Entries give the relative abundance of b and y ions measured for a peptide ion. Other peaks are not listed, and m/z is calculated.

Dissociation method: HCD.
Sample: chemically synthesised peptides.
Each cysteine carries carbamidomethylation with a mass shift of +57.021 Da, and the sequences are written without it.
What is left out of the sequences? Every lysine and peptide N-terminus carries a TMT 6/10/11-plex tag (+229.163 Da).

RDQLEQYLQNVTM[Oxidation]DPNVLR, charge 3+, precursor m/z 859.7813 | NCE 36
175.1190 10 y1
251.1528 3 b2++
288.2030 4 y2
315.1821 1 b3++
371.7241 1 b4++
386.2713 2 b1
387.2714 2 y3
436.2454 12 b5++
481.2422 1 y8++
500.2747 34 b6++
501.2982 10 b2
581.8063 37 b7++
598.3671 100 y5
629.3568 2 b3
638.3484 21 b8++
702.3777 26 b9++
713.3940 6 y6
742.4409 2 b4
759.3991 30 b10++
808.9333 8 b11++
859.4572 3 b12++
871.4835 9 b5
961.4772 11 y8
990.4883 3 b14++
999.5421 11 b6
1060.5455 4 y9
1145.5704 3 b17++
1162.6053 10 b7
1174.5885 6 y10
1275.6895 8 b8
1302.6471 3 y11
1403.7480 3 b9
1415.7311 1 y12
1517.7910 2 b10

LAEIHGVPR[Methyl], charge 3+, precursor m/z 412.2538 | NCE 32
189.1346 7 y1
286.1874 12 y2
290.1717 55 y5++
343.2543 10 b1
346.7137 6 y6++
385.2558 6 y3
397.2421 8 b5++
414.2914 24 b2
425.7528 9 b6++
442.2773 100 y4
446.7536 2 y8++
475.2870 2 b7++
543.3340 97 b3
579.3362 20 y5
656.4180 30 b4
692.4202 2 y6

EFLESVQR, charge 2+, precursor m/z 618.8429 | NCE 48
175.1190 100 y1
303.1775 15 y2
359.2128 93 b1
402.2459 7 y3
489.2780 32 y4
506.2812 93 b2
618.3206 7 y5
619.3653 58 b3
731.4046 6 y6
748.4079 49 b4
835.4399 16 b5
878.4730 8 y7

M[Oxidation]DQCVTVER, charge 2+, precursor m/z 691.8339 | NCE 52
175.1190 100 y1
304.1616 11 y2
377.2056 4 b1
403.2299 14 y3
492.2325 5 b2
504.2776 9 y4
603.3461 11 y5
620.2911 6 b3
763.3767 4 y6
780.3218 3 b4
891.4353 13 y7
1006.4622 5 y8

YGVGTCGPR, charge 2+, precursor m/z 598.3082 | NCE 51
175.1190 40 y1
272.1717 19 y2
329.1932 19 y3
393.2336 43 b1
450.2550 100 b2
489.2238 10 y4
549.3234 50 b3
590.2715 4 y5
606.3448 48 b4
647.2930 8 y6
707.3926 10 b5
746.3614 2 y7
803.3829 9 y8
867.4232 3 b6
924.4446 1 b7

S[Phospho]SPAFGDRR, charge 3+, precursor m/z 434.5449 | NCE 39
166.1137 100 y2++
175.1190 68 y1
223.6271 5 y3++
252.1379 7 y4++
325.6721 15 y5++
331.2201 26 y2
361.1906 5 y6++
397.1686 10 b1
409.7170 33 y7++
446.2470 1 y3
453.2330 9 y8++
484.2006 17 b2
503.2685 6 y4
650.3369 5 y5
652.2905 7 b4
721.3740 2 y6

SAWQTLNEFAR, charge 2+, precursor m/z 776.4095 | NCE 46
175.1190 100 y1
246.1561 19 y2
317.2022 85 b1
388.2393 100 b2
393.2245 33 y3
522.2671 8 y4
574.3187 63 b3
636.3100 10 y5
702.3773 58 b4
749.3940 7 y6
803.4249 34 b5
850.4418 8 y7
978.5003 6 y8
1030.5519 5 b7
1164.5796 5 y9

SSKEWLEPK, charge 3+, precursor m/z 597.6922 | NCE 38
237.1679 3 y2++
317.2022 11 b1
376.2757 16 y1
381.2497 4 b3++
404.2343 3 b2
445.7710 39 b4++
473.3285 100 y2
538.8107 35 b5++
595.3527 33 b6++
602.3711 19 y3
659.8740 49 b7++
694.4211 3 y7++
708.4004 2 b8++
715.4551 12 y4
737.9371 6 y8++
890.5347 5 b4
901.5345 7 y5
1030.5770 3 y6
1076.6140 3 b5
1189.6981 3 b6
1318.7407 6 b7

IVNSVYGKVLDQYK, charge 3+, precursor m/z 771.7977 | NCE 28
343.2543 17 b1
660.4080 17 b8++
667.3976 50 y3
709.9422 33 b9++
766.4843 67 b10++
823.9977 100 b11++
986.0694 33 y13++

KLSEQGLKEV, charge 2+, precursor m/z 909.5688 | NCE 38
522.8263 8 b5++
551.3370 12 b6++
587.4281 100 b1
604.3867 50 y3
700.5121 28 b2
717.4708 15 y4
774.4922 46 y5
786.5081 79 b8++
787.5442 18 b3
851.0294 76 b9++
902.5508 29 y6
916.5868 45 b4
1031.5934 16 y7
1044.6454 38 b5
1101.6669 23 b6
1118.6255 28 y8
1214.7509 22 b7
1231.7096 51 y9

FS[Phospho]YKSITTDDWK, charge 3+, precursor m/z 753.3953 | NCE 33
376.2757 51 y1
377.2386 18 b1
532.7827 19 b4++
544.2370 11 b2
562.3550 100 y2
576.2988 8 b5++
632.8408 19 b6++
677.3820 42 y3
733.8885 6 b8++
776.4427 16 y9++
791.4019 24 b9++
792.4089 25 y4
848.9154 38 b10++
857.9744 58 y10++
893.4566 25 y5
941.9551 6 b11++
994.5043 36 y6
1194.6204 12 y8